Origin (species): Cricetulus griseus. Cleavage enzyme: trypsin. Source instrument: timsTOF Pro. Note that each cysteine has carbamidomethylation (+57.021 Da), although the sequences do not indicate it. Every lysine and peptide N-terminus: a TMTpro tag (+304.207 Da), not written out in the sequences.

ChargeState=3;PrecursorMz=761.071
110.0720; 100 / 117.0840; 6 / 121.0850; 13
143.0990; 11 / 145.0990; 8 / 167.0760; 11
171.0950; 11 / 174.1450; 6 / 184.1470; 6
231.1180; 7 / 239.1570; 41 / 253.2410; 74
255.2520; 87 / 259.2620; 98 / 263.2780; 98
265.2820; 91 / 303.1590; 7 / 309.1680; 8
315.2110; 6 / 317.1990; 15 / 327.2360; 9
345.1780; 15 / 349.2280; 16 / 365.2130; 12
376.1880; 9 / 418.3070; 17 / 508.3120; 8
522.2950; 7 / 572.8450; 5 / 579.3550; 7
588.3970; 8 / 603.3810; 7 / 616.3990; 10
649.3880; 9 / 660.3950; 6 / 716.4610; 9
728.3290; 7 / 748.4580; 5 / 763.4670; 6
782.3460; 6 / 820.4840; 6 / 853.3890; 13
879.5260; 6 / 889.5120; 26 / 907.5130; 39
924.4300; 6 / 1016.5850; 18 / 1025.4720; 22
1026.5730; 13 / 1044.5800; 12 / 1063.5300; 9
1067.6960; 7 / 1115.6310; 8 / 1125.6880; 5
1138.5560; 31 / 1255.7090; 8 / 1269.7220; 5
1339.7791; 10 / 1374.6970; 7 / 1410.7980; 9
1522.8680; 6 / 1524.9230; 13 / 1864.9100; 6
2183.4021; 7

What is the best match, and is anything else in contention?
LPTFGSHVLTAAEMEAFR
Match probability: 0.99

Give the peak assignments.
immonium H = 110.0720, b6+ = 907.5130, y10+ = 1138.5560, b6-H2O+ = 889.5120, y9+ = 1025.4720, a7+ = 1016.5850, b7-H2O+ = 1026.5730, y7+ = 853.3890, b7+ = 1044.5800, b3+ = 616.3990, b10-H2O+ = 1339.7791, b11-H2O+ = 1410.7980, a3+ = 588.3970, y12+ = 1374.6970, b5+ = 820.4840, a6+ = 879.5260, y8+ = 924.4300, b4+ = 763.4670, y6+ = 782.3460